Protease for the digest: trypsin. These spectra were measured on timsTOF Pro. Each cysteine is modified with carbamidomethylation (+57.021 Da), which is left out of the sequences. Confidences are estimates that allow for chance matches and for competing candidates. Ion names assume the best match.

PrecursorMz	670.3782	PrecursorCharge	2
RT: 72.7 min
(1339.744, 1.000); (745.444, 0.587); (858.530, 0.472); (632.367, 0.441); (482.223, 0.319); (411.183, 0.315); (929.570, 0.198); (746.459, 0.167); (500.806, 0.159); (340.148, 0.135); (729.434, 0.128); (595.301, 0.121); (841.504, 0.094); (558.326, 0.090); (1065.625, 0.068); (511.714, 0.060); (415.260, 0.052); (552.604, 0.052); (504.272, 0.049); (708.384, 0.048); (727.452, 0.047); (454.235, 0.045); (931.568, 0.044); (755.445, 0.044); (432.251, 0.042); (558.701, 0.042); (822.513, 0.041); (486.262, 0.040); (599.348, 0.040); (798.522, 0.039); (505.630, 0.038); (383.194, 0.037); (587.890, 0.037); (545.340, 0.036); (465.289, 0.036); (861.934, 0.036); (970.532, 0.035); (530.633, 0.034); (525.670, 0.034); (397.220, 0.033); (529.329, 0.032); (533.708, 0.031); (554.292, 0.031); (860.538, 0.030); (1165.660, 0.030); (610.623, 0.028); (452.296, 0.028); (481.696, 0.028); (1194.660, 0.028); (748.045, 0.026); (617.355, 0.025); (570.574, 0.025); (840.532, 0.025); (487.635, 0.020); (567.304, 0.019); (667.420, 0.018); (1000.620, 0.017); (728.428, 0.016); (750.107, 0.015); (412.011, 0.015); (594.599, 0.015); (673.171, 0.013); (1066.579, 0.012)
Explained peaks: [(432.251, "y3"), (545.340, "y4"), (632.367, "y5"), (745.444, "y6"), (858.530, "y7"), (929.570, "y8"), (465.289, "y8²⁺"), (1000.620, "y9"), (500.806, "y9²⁺"), (558.326, "y10²⁺"), (340.148, "b3"), (411.183, "b4"), (482.223, "b5"), (595.301, "b6"), (708.384, "b7"), (727.452, "y6-H2O"), (728.428, "y6-NH3"), (840.532, "y7-H2O"), (841.504, "y7-NH3"), (1339.744, "prec"), (486.262, "int. SLRE")]
Sequence: [Gln->pyro-Glu]-QLDAAILSLREK (confident)
Formula: C59H102N16O19 | Mass error: -6.6 ppm | Intensity explained: 72% | Bonds covered: 8 of 11 | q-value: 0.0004 | Neutral mass: 1338.742 Da | Order taken from the database: Q1-L2, R10-K12